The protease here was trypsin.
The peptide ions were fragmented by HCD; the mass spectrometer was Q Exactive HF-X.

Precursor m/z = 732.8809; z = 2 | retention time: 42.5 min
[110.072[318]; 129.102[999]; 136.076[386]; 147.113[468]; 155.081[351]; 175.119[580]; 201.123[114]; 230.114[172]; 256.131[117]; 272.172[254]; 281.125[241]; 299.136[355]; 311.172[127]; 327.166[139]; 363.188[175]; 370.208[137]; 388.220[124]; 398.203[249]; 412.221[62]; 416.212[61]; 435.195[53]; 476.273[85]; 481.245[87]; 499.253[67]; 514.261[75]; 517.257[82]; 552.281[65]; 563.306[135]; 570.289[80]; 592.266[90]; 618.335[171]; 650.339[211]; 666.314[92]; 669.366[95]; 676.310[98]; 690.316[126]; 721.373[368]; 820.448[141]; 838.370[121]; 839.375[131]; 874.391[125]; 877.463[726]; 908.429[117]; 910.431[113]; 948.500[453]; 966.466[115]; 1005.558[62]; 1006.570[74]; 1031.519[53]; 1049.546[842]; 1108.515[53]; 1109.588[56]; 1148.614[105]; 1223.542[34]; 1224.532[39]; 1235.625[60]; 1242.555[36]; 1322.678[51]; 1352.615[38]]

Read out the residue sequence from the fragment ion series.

In neutral form, the 2+ precursor at m/z 732.8809 has a mass of 1463.747 Da.

y-ion series, C-terminus onward, starting at 19.018 (water plus a proton):
y1 147.113: +128.095 = K
y3 363.188: +216.075 = a gap that could be C + L/I, or D + T, or E + S
y4 476.273: +113.085 = L/I
y5 563.306: +87.033 = S
y6 650.339: +87.033 = S
y7 721.373: +71.034 = A
y8 820.448: +99.075 = V
y9 877.463: +57.015 = G
y10 948.500: +71.037 = A
y11 1049.546: +101.046 = T
y12 1148.614: +99.068 = V
y14 1322.678: +174.064 = a gap that could be A + C, or S + S
From the final y ion to the whole peptide (MH+): 142.08 = a gap consistent with A + A

The b-ion series, read from the N-terminus, with a start of 1.007 (one proton):
b 230.114: +229.107 = a gap that could be Q + T
b 416.212: +186.098 = a gap that could be W, or S + V
b 517.257: +101.045 = T

Joining the ladders at b 230.114 and y 1322.678: 87.03 = S
Joining the ladders at b 230.114 and y 1148.614: 87.03 = S

The steps fix [142.08 Da]SSVTAGVASSL[216.075 Da]K, where a mass stands for residues that they leave open. Leu and Ile weigh the same, so both are written L.

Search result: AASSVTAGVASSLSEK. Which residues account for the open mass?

142.08: AA, 142.074 by calculation
216.075: SE, 216.075 by calculation
The peptide's calculated mass is 1463.747 Da.

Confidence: very strong, 99%
Annotated peaks:
y1-H2O 129.102
y1 147.113
int(VT) 201.123
b3 230.114
b4-H2O 299.136
y3 363.188
a5 388.220
b5-H2O 398.203
b5 416.212
y4 476.273
b6-H2O 499.253
b6 517.257
y5 563.306
b7-H2O 570.289
y13++ 618.335
y6 650.339
y7 721.373
y8 820.448
y9 877.463
y10 948.500
y11 1049.546
y12 1148.614
y14 1322.678